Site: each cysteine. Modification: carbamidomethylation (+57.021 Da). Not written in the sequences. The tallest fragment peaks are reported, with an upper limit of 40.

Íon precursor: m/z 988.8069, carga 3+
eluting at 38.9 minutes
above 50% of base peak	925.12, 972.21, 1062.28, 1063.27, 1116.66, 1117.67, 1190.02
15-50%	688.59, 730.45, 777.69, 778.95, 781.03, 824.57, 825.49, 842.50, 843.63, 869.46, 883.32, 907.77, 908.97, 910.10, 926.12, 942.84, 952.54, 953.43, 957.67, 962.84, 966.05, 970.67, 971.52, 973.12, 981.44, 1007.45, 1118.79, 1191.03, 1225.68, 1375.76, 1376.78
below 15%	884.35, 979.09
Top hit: ENKVEEIPDSTM[+15.9949]SICVPSETVDEIVK
Estimated confidence: 60%
Competing matches: something else [40%]
Annotated peaks:
  1116.66 y10
  1375.76 y12
  688.59 y12++
  1062.28 y19++
  842.50 b7
  925.12 b16++
  824.57 b7-H2O
  1225.68 b11-NH3
  843.63 b7 M+1
  1117.67 y10 M+1
  1376.78 y12 M+1

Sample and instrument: Organism(s): Homo sapiens. HEK293T nuclear extracts, Strep-Tactin pull-down of Strep-tagII-ATAD5, desthiobiotin elution, SDS-PAGE, in-gel trypsin digestion; EASY-nLC 1200 with PepMap C18 column, Orbitrap Fusion Lumos MS/MS. Recorded for this sample: strain: HEK293T; material: nuclear extract; treatment: bait Strep-tagII-ATAD5; extract: Strep-Tactin pull-down. Cleaved with trypsin. Instrument: Orbitrap Fusion Lumos (fragmentation by CID). Low-resolution MS/MS; allow 0.5 m/z on fragment masses.